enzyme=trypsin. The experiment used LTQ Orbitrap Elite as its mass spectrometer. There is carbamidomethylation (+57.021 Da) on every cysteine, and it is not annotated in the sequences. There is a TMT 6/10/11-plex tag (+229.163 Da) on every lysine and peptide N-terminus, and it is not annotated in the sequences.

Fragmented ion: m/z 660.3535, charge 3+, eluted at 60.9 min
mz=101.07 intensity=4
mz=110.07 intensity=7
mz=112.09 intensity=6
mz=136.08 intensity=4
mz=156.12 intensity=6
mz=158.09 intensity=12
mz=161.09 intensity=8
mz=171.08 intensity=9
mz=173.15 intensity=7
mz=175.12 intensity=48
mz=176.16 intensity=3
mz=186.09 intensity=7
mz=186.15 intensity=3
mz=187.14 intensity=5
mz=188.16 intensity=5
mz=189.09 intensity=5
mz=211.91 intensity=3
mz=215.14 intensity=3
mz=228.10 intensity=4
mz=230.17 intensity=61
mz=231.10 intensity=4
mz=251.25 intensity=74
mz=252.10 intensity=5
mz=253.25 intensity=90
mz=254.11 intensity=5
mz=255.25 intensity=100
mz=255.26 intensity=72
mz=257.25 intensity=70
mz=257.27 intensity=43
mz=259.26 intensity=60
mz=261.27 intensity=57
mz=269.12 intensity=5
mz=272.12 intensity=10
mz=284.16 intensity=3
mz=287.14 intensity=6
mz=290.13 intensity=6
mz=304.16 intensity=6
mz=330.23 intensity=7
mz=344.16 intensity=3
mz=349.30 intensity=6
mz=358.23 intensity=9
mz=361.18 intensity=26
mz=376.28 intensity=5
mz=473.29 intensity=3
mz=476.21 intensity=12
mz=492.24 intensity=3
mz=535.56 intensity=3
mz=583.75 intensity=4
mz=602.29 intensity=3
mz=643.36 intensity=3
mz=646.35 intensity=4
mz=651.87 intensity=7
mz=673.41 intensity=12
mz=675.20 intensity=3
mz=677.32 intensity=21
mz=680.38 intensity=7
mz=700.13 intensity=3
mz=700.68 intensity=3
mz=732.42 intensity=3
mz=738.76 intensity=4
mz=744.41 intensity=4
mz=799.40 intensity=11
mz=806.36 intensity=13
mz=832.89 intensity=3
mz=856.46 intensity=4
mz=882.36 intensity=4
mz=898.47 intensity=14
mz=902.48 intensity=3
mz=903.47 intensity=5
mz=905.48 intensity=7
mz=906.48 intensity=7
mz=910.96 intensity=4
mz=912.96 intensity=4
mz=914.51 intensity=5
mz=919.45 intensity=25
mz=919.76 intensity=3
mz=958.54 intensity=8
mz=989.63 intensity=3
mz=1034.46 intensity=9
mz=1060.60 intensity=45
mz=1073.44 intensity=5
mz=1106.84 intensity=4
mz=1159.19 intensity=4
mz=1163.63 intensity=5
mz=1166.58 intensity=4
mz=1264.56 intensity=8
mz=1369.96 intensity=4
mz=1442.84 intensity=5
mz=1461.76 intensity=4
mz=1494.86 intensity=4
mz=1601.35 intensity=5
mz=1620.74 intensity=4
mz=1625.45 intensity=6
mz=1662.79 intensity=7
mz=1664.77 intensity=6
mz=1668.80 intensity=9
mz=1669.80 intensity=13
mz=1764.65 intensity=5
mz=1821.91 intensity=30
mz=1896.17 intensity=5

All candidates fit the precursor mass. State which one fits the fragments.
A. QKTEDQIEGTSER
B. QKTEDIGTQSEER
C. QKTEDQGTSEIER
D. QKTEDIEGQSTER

Selected: D, QKTEDIEGQSTER. Compare the matched b and y ions: 10 for A, 9 for B, 8 for C and 13 for D.

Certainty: very strong, 99%
Identified fragments: 230.17 is cleaved tag | 175.12 is y1 | 1060.60 is b5 | 919.45 is y8 | 677.32 is y6 | 806.36 is y7 | 158.09 is y1-NH3 | 358.23 is b1 | 1264.56 is y11 | 680.38 is b8^2 | 330.23 is a1 | 651.87 is b7^2 | 287.14 is y2-NH3 | 112.09 is imm(R-NH3) | 304.16 is y2 | 744.41 is b9^2 | 101.07 is imm(Q) | 492.24 is y4 | 602.29 is y5-H2O | 473.29 is b4^2